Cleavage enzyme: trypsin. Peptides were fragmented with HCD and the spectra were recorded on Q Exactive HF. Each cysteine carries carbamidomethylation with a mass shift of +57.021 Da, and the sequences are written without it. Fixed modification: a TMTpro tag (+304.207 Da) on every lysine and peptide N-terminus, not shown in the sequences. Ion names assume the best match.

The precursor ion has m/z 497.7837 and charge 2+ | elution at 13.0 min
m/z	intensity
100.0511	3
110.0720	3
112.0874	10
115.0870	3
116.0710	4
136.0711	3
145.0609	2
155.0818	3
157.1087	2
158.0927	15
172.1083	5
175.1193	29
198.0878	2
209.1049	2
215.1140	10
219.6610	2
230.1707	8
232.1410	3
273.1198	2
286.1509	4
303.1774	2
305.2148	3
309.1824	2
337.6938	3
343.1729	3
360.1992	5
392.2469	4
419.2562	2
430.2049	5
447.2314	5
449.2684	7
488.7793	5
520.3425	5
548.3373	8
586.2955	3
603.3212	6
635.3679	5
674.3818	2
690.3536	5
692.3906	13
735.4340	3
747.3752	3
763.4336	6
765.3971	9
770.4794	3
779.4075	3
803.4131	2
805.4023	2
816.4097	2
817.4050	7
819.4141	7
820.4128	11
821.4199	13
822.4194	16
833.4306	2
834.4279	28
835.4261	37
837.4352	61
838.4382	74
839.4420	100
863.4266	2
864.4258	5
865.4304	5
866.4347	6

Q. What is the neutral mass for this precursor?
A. The value is 993.553 Da, the product of (m/z − 1.00728) and 2.

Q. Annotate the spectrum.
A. Imm-R-NH3 112.0874 | y1-H2O 157.1087 | y1-NH3 158.0927 | y1 175.1193 | y2-NH3 215.1140 | y2 232.1410 | internal-SGAG 273.1198 | y3-NH3 286.1509 | y3 303.1774 | tag ion 305.2148 | y4-NH3 343.1729 | y4 360.1992 | b1 392.2469 | y5-NH3 430.2049 | y5 447.2314 | b2 449.2684 | p-H2O(2+) 488.7793 | a3 520.3425 | b3 548.3373 | y7-NH3 586.2955 | y7 603.3212 | b4 635.3679 | b5-H2O 674.3818 | b5 692.3906 | a6 735.4340 | b6 763.4336

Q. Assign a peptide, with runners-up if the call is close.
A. SGVSGAGR (very high)

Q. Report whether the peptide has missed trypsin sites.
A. It has none.